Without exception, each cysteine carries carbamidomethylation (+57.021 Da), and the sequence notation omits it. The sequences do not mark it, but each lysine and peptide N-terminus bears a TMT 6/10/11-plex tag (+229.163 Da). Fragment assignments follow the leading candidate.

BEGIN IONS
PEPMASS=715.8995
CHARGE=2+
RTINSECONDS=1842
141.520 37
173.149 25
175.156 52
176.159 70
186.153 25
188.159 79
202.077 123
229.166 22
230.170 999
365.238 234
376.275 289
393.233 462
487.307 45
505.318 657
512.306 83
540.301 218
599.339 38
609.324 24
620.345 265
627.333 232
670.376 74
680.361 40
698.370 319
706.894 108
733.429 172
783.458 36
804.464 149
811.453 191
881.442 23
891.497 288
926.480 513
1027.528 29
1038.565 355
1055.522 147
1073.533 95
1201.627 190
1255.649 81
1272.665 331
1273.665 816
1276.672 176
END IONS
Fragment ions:
376.275 → y1+ +K
505.318 → y2+ +E
620.345 → y3+ +D
733.429 → y4+ +I
804.464 → y5+ +A
891.497 → y6+ +S
1038.565 → y7+ +F
393.233 → b1+ +Y
540.301 → b2+ +F
627.333 → b3+ +S
698.370 → b4+ +A
811.453 → b5+ +I
926.480 → b6+ +D
1055.522 → b7+ +E
487.307 → y2-H2O+
609.324 → b3-H2O+
680.361 → b4-H2O+
365.238 → a1+
512.306 → a2+
599.339 → a3+
670.376 → a4+
783.458 → a5+
1027.528 → a7+
706.894 → precursor-H2O++
230.170 → intact tag
Peptide call: YFSAIDEK, 0.99
Modifications: only the fixed ones; Elemental formula: C61[13C]8H105N11[15N]2O19; Monoisotopic mass: 1429.7859 Da; Mass error: -1.0 ppm; Bond coverage: 7 of 7; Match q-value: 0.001; Observed mass: 1429.784 Da

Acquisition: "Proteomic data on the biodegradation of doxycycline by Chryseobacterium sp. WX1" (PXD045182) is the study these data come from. Source organism: Chryseobacterium sp. P567. Recorded for this sample: strain: WX1; material: cells; time: 24 h; medium: doxycycline degradation medium. The protease here was trypsin. Spectra were acquired by HCD fragmentation; the instrument was Orbitrap Exploris 480.